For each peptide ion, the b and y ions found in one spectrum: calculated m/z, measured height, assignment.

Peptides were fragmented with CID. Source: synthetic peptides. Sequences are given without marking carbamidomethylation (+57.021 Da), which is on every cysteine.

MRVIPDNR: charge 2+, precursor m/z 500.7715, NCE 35
175.12	2	y1
251.12	1	y4(2+)
288.15	3	b2
289.16	79	y2
299.18	1	b5(2+)
357.20	1	y6(2+)
387.22	2	b3
404.19	1	y3
413.72	1	b7(2+)
435.25	1	y7(2+)
597.35	1	b5
614.33	2	y5
712.38	100	b6
713.39	35	y6
826.42	2	b7
869.50	1	y7

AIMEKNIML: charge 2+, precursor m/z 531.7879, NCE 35
185.13	9	b2
263.14	20	y2
287.16	1	b5(2+)
316.17	5	b3
344.18	1	b6(2+)
374.21	4	y6(2+)
376.23	3	y3
400.72	23	b7(2+)
439.73	48	y7(2+)
445.21	8	b4
466.24	100	b8(2+)
490.27	4	y4
496.27	6	y8(2+)
573.31	3	b5
618.36	8	y5
687.35	5	b6
747.41	18	y6
800.43	59	b7
878.45	43	y7
931.47	43	b8

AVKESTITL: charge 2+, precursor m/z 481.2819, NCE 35
171.11	8	b2
233.15	54	y2
258.14	1	b5(2+)
299.21	5	b3
308.67	2	b6(2+)
346.23	7	y3
365.21	3	b7(2+)
396.23	1	y7(2+)
415.73	49	b8(2+)
428.25	4	b4
445.76	5	y8(2+)
447.28	100	y4
515.28	14	b5
534.31	2	y5
616.33	32	b6
663.36	11	y6
729.41	77	b7
791.45	48	y7
830.46	35	b8
890.52	1	y8

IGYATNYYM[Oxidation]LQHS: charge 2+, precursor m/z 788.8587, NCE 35
243.11	12	y2
334.18	13	b3
371.17	8	y3
397.68	1	y6(2+)
405.21	11	b4
479.21	1	y7(2+)
484.25	28	y4
506.26	7	b5
536.23	1	y8(2+)
586.76	13	y9(2+)
620.30	13	b6
622.27	6	y10(2+)
631.29	57	y5
703.81	41	y11(2+)
732.32	18	y12(2+)
736.34	35	b12(2+)
783.37	1	b7
794.35	55	y6
946.43	10	b8
957.41	95	y7
1071.46	99	y8
1093.47	16	b9
1172.50	100	y9
1206.55	10	b10
1243.54	43	y10
1334.61	20	b11
1406.60	3	y11
1463.63	4	y12
1471.67	1	b12

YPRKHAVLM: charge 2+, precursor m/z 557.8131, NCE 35
261.12	1	b2
263.14	8	y2
273.16	1	b4(2+)
362.21	1	y3
377.21	2	b6(2+)
417.22	3	b3
426.75	41	b7(2+)
433.25	7	y4
476.28	5	y8(2+)
483.29	100	b8(2+)
545.32	11	b4
570.31	3	y5
682.38	7	b5
698.40	1	y6
753.42	8	b6
852.48	13	b7
854.50	1	y7
951.56	1	y8
965.57	1	b8

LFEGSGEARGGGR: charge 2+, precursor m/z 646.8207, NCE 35
232.14	1	y2
261.16	7	b2
287.16	20	y6(2+)
289.16	2	y3
346.18	20	y4
351.69	1	y7(2+)
380.20	3	y8(2+)
390.20	2	b3
423.71	7	y9(2+)
447.22	1	b4
452.22	100	y10(2+)
474.23	1	b9(2+)
502.28	2	y5
516.74	17	y11(2+)
531.25	3	b11(2+)
534.26	2	b5
573.32	34	y6
590.28	15	y12(2+)
591.28	1	b6
702.36	5	y7
720.32	4	b7
759.39	2	y8
791.36	1	b8
846.42	5	y9
903.44	2	y10
947.46	11	b9
1004.48	3	b10
1032.48	4	y11
1061.50	1	b11
1118.52	8	b12
1179.55	1	y12

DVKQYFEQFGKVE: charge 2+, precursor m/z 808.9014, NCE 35
247.13	3	y2
343.20	3	b3
354.19	1	y6(2+)
375.22	5	y3
391.20	1	b6(2+)
418.71	1	y7(2+)
432.25	15	y4
455.72	1	b7(2+)
471.26	12	b4
492.25	1	y8(2+)
519.75	2	b8(2+)
579.31	15	y5
593.28	1	b9(2+)
634.32	9	b5
637.81	1	y10(2+)
685.84	11	b11(2+)
701.85	55	y11(2+)
707.37	8	y6
735.37	59	b12(2+)
751.39	100	y12(2+)
781.39	11	b6
836.41	20	y7
910.43	10	b7
983.48	28	y8
1038.49	12	b8
1146.55	37	y9
1185.56	17	b9
1242.58	13	b10
1274.61	25	y10
1370.67	10	b11
1402.70	2	y11
1469.74	1	b12

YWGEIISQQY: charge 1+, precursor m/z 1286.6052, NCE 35
407.17	2	b3
438.20	3	y3
525.23	8	y4
536.21	11	b4
638.31	22	y5
649.30	36	b5
751.40	12	y6
762.38	66	b6
849.41	16	b7
880.44	2	y7
937.46	15	y8
977.47	62	b8
1105.53	100	b9
1123.54	11	y9